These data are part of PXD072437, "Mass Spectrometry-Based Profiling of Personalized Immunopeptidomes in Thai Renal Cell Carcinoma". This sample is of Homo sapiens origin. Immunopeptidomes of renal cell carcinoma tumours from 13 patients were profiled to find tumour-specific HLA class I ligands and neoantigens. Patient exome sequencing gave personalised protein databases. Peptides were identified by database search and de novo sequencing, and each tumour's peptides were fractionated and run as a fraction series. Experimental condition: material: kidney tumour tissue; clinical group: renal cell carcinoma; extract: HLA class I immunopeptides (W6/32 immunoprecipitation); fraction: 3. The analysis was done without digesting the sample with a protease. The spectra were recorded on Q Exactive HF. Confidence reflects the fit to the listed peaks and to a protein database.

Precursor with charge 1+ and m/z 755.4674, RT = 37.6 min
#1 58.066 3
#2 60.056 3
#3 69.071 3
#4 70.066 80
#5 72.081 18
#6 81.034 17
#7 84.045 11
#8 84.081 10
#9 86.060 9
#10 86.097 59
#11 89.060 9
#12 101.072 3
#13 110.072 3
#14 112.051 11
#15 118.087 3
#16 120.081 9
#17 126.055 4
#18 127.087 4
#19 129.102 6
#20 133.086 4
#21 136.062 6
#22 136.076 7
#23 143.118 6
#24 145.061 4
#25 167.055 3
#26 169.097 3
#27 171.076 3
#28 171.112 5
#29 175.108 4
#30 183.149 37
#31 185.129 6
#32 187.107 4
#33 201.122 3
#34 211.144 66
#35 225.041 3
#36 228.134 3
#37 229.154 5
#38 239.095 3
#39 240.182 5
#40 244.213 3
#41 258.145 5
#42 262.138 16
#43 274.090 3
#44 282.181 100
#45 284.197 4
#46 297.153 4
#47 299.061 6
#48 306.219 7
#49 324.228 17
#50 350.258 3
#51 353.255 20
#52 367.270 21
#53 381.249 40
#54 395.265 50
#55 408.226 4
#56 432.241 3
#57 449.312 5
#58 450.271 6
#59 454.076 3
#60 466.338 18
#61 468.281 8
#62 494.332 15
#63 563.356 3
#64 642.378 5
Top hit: IPIAVSGV
Match confidence: 70%
Also possible: LPLAVVGS - 30%
Assigned peaks (best match):
70.07  immonium P
72.08  immonium V
86.10  immonium L/I
118.09  y1
143.12  AV-CO internal
145.06  SG internal
169.10  VS-H2O internal
171.11  AV internal
175.11  y2
183.15  a2
185.13  IA internal
187.11  VS internal
211.14  b2
258.15  AVS internal
262.14  y3
282.18  PIA internal
284.20  IAV internal
324.23  b3
367.27  a4
381.25  PIAV internal
395.27  b4
432.24  y5
466.34  a5
468.28  PIAVS internal
494.33  b5
563.36  b6-H2O
642.38  y7